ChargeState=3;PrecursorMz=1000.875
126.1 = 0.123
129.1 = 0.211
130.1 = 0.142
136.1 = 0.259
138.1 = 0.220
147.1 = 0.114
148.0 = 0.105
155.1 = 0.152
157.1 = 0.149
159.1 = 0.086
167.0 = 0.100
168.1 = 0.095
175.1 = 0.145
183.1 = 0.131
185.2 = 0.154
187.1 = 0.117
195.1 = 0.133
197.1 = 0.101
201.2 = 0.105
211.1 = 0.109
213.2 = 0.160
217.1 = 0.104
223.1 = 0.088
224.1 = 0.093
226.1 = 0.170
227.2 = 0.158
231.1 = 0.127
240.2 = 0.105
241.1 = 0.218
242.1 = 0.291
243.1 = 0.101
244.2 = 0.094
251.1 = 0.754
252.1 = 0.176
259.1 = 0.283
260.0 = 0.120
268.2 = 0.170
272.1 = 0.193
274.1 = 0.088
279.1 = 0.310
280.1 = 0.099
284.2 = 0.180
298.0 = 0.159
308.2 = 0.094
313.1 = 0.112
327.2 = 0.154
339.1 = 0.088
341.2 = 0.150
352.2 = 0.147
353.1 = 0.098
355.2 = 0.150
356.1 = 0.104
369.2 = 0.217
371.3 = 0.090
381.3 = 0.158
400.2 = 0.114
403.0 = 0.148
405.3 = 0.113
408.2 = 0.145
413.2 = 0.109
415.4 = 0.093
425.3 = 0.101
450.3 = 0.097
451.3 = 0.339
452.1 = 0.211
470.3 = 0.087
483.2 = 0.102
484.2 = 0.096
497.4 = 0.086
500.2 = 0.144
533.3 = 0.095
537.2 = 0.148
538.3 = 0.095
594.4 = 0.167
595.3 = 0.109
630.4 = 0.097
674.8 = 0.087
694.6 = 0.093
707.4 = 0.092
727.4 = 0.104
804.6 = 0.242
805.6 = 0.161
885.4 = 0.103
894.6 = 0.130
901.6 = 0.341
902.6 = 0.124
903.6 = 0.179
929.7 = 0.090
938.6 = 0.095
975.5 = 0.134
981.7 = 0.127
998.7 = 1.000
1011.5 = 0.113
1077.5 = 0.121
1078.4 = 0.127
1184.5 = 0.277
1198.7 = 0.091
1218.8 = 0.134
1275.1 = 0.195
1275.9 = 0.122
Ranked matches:
#1 SPGLLS[Phospho]PTFRPGIPSSQTVPPPLPKPPR: 65%
#2 SPGLLSPT[Phospho]FRPGIPSSQTVPPPLPKPPR: 10%
#3 SPGLLSPTFRPGIPSS[Phospho]QTVPPPLPKPPR: 10%
#4 SPGLLSPTFRPGIPS[Phospho]SQTVPPPLPKPPR: 10%
Protein: Phosphatidylinositol 4,5-bisphosphate 5-phosphatase A (Inpp5j, P59644)
Location: 320-347
Ion assignments (top candidate): 175.1 [y1], 185.2 [b2 or y3++], 224.1 [b3-H2O], 242.1 [b3], 327.2 [a4], 352.2 [y3-NH3], 355.2 [b4], 369.2 [y3], 450.3 [b5-H2O], 451.3 [y8++], 497.4 [y4], 594.4 [y5], 707.4 [y6 or y13++], 804.6 [y7], 805.6 [y7 M+1], 901.6 [y8], 902.6 [y8 M+1], 903.6 [b18-H3PO4++], 981.7 [y9-NH3], 998.7 [y9], 1198.7 [y11]

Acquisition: This one is from Mus musculus. Measurements were performed with Orbitrap Fusion Lumos as the instrument. Fragment masses are of low resolution, good to about 0.5 m/z.